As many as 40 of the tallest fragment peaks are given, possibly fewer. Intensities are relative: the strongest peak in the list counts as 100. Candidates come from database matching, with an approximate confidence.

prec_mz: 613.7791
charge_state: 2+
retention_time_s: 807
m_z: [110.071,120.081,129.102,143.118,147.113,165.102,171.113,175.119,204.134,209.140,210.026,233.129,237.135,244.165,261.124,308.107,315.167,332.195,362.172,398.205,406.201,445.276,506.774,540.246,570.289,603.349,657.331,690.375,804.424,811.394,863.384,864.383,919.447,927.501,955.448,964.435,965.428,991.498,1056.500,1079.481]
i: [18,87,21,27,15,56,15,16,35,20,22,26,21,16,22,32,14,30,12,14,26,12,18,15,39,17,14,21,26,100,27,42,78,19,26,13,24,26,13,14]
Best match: FC(cam)DNSSAIQGK
P(correct): 99%
PTMs: carbamidomethylation on C2; Calculated monoisotopic mass: 1225.5397 Da; From protein: Phosphoribosylformylglycinamidine synthase (Pfas, Q5SUR0)
Fragment ions:
- Imm-F, 120.081
- y9, 919.447
- y2, 204.134
- b2, 308.107
- y3, 332.195
- y8, 804.424
- y1-18, 129.102
- y7, 690.375
- y6, 603.349
- y1, 147.113
- y10^2, 540.246
- y3-17, 315.167
- y10, 1079.481
- y4, 445.276
Looks chimeric with: GLTGSPGSPGPDGK, 2+, precursor 613.81. Ions: b2 171.113, b7 570.289, b10 811.394, y11 955.448, y12 1056.500

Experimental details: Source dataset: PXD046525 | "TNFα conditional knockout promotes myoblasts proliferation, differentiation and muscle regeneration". The sample material stems from Mus musculus. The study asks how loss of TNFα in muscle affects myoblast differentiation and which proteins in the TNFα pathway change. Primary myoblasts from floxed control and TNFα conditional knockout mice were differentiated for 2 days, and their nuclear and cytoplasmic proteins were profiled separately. Recorded for this sample: material: primary myoblasts; genotype: floxed control (Tnf flox); time: 2 days differentiation; extract: cytoplasmic protein fraction. Digestion enzyme: trypsin. Precursors were fragmented using HCD; instrument: Orbitrap Exploris 480.